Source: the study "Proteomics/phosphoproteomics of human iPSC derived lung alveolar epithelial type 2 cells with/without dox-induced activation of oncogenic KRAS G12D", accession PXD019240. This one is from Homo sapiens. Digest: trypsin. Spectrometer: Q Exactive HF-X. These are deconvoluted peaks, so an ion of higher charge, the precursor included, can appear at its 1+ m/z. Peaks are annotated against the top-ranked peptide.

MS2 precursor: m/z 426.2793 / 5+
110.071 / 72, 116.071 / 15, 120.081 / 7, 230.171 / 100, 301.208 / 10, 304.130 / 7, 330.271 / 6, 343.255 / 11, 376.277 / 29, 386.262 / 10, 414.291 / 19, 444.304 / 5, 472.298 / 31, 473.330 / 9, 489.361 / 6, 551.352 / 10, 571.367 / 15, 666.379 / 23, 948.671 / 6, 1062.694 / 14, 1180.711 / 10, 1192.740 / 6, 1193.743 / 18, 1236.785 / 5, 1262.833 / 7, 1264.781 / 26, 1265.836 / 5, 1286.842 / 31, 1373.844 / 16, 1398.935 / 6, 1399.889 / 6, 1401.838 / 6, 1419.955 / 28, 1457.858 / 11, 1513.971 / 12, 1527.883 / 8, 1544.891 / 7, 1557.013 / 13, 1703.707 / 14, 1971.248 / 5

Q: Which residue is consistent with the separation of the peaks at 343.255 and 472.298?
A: The residue mass of glutamate (E) is 129.043, which matches the gap of 129.043.

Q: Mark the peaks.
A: 230.171 [whole tag] | 110.071 [immonium H] | 472.298 [b2] | 376.277 [y1] | 1419.955 [y6] | 571.367 [b3] | 1062.694 [y5] | 1557.013 [y7] | 343.255 [b1] | 1180.711 [b6] | 489.361 [y2] | 444.304 [a2]

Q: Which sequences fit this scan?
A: {"[+229.1629]-LEVHK[+229.1629]DK[+229.1629]TLK[+229.1629]": 0.99}

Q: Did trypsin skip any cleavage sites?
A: 2 missed, following K5 and K7.

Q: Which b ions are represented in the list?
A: b1, b2, b3 and b6.